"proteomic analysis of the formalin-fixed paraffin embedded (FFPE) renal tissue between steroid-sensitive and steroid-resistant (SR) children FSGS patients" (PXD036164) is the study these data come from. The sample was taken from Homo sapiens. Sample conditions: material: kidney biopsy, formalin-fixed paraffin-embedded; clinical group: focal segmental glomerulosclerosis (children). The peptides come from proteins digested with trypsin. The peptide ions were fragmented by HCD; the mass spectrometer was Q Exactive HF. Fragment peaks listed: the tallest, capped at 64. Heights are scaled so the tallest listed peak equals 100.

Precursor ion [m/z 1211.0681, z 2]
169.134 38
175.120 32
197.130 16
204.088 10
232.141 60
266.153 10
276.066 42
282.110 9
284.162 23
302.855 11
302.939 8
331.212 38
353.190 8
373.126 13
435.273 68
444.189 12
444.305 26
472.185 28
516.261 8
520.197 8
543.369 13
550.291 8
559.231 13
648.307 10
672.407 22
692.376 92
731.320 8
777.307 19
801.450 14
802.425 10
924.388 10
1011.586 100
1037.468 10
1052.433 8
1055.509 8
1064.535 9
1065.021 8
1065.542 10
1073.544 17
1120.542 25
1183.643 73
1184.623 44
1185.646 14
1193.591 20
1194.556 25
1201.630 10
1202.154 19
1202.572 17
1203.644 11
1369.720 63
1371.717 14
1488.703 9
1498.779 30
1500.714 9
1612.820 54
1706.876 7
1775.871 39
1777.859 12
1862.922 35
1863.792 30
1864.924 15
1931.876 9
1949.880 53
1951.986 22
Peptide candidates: {"DC(cam)PVSSYNEWD(cam)PLEEVIVGR": "90%"}
PTMs: carbamidomethylation on C2 and carbamidomethylation on D11
Theoretical neutral mass: 2420.0954 Da
Precursor mass error: +10.8 ppm
Bond coverage: 16 of 19
Source protein: Glycine amidinotransferase, mitochondrial (GATM, P50440)
Residues: 63-82
Taxon: Homo sapiens
Stretches of unproven order: D1-C2, P12-L13, V16-I17
Peak identities:
ion	m/z
y9	1011.586
y10	1183.643
y11	1369.720
y2	232.141
y13	1612.820
b2	276.066
y14	1775.871
y3	331.212
int PV-CO	169.134
y15	1862.922
y1	175.120
y12	1498.779
b4	472.185
int PVS	284.162
y6	672.407
precursor-NH3^2	1202.572
y18^2	1073.544
int PV	197.130
y7	801.450
b5	559.231
b3	373.126
y5	543.369
int PVSSYN	648.307
int PVS-H2O	266.153
y18-H2O^2	1064.535
y18-NH3^2	1065.021